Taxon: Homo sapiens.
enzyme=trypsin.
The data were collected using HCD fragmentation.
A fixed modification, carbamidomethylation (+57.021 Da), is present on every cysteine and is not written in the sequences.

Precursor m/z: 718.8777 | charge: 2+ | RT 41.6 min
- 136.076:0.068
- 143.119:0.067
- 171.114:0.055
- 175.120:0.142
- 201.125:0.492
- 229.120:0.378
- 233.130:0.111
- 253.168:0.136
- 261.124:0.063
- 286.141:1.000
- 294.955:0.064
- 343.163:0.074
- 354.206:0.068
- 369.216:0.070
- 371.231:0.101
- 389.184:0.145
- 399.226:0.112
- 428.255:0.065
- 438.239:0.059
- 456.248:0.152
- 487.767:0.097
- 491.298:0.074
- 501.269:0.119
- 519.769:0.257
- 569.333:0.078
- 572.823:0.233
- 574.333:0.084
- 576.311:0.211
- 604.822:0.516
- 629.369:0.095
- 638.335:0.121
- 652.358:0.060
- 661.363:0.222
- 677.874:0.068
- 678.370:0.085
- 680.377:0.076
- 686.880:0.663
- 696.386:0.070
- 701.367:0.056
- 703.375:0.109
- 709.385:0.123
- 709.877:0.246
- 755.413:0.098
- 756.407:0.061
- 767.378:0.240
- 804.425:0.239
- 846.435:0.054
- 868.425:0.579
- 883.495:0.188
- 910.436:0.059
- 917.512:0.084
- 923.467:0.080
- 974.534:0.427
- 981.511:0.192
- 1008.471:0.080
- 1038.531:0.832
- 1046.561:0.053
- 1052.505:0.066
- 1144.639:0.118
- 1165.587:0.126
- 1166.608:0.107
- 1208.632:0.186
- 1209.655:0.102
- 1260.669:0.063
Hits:
  DLGLGLTEM(ox)STRK - 99%
Mods: oxidation on M9 | Formula: C59H105N17O22S | Calculated monoisotopic mass: 1435.7341 Da | Error: +4.7 ppm | Explained intensity: 75% | Protein's organism: Homo sapiens | Neutral mass: 1435.741 Da | Residues the ladder does not order: S10-K13
Labelled peaks: 286.141 b3, 1038.531 y9, 686.880 precursor-CH4SO++, 868.425 y7, 604.822 y11++, 201.125 a2, 974.534 y9-CH4SO, 229.120 b2, 519.769 y9++, 709.877 precursor-H2O++, 767.378 y6, 804.425 y7-CH4SO, 572.823 y11-CH4SO++, 661.363 y12++, 576.311 y10++, 981.511 y8, 1208.632 y11, 456.248 b5, 638.335 y5, 1144.639 y11-CH4SO, 399.226 b4, 703.375 y6-CH4SO, 371.231 a4, 487.767 y9-CH4SO++, 629.369 y12-CH4SO++, 574.333 y5-CH4SO, 917.512 y8-CH4SO, 569.333 b6, 491.298 y4, 143.119 int. LG-CO, 428.255 a5, 438.239 b5-H2O, 171.114 int. LG